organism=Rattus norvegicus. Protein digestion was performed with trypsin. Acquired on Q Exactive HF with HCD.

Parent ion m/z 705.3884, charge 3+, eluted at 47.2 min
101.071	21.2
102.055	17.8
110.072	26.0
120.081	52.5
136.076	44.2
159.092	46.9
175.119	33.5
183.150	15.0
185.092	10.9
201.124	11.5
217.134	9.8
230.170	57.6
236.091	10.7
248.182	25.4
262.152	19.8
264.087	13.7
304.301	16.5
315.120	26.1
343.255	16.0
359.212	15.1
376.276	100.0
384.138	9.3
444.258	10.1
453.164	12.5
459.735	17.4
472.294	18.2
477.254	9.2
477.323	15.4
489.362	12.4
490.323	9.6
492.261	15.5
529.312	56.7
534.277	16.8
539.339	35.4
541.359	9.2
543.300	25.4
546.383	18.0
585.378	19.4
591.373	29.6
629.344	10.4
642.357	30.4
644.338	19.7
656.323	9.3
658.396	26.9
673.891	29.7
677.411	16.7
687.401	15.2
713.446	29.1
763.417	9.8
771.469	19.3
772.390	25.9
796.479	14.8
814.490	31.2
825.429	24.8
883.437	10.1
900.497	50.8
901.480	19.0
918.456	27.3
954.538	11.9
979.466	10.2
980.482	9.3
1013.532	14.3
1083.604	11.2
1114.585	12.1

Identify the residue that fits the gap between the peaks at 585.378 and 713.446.
The interval measures 128.068 and matches glutamine (Q), residue mass 128.059.

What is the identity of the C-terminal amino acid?
R, arginine.

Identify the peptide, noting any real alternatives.
1. [+229.1629]-EILQTWTIQQDGPISR | 99%

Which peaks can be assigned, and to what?
101.071 is imm. Q, 102.055 is imm. E, 159.092 is imm. W, 175.119 is y(1), 230.170 is tag ion, 262.152 is y(2), 359.212 is b(1), 472.294 is b(2), 529.312 is y(5), 585.378 is b(3), 644.338 is y(6), 713.446 is b(4), 772.390 is y(7), 796.479 is b(5)-H2O, 814.490 is b(5), 883.437 is y(8)-NH3, 1013.532 is y(9), 1083.604 is b(7)-H2O, 1114.585 is y(10)

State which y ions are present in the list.
y1, y2, y5, y6, y7, y9 and y10.

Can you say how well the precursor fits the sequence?
m/z calculated: 705.3863. Resulting error: +3.0 ppm.